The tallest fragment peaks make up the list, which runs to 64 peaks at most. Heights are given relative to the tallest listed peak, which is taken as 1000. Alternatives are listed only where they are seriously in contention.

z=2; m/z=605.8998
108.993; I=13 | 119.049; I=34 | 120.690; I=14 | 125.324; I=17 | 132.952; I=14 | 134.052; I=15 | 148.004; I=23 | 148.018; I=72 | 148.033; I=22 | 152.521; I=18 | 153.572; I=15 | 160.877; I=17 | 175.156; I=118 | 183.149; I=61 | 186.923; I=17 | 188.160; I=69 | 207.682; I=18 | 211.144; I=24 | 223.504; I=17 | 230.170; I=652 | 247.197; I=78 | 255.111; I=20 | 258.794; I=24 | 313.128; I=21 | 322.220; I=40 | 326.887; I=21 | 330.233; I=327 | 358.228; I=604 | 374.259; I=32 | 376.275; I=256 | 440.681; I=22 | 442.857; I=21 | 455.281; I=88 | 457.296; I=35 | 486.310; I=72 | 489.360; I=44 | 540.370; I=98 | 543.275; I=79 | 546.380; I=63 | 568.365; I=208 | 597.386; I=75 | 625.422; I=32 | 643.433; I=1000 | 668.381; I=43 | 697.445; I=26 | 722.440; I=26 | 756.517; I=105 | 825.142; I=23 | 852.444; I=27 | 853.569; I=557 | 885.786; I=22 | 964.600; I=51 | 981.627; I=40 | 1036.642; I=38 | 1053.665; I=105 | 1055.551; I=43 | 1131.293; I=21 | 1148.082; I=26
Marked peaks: int. PL-CO 183.149 | int. PL 211.144 | whole tag 230.170 | y4 2+ 322.220 | a1 330.233 | b1 358.228 | y1 376.275 | b2 455.281 | y2 489.360 | a3 540.370 | y3 546.380 | b3 568.365 | p-NH3 2+ 597.386 | y4-H2O 625.422 | y4 643.433 | b5 722.440 | y5 756.517 | y6 853.569
Best candidate: (tmt)-QPLPGLK(tmt) (high, 99%)
PTMs: a TMT 6/10/11-plex tag on the N-terminus and a TMT 6/10/11-plex tag on K7 | Mass error: -0.0 ppm | Species: Mus musculus | Residues the ladder does not order: none

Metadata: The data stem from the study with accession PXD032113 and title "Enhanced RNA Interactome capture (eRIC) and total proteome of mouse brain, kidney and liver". The sample was obtained from Mus musculus. Protein digestion was performed with trypsin. Spectrometer: Orbitrap Fusion Lumos.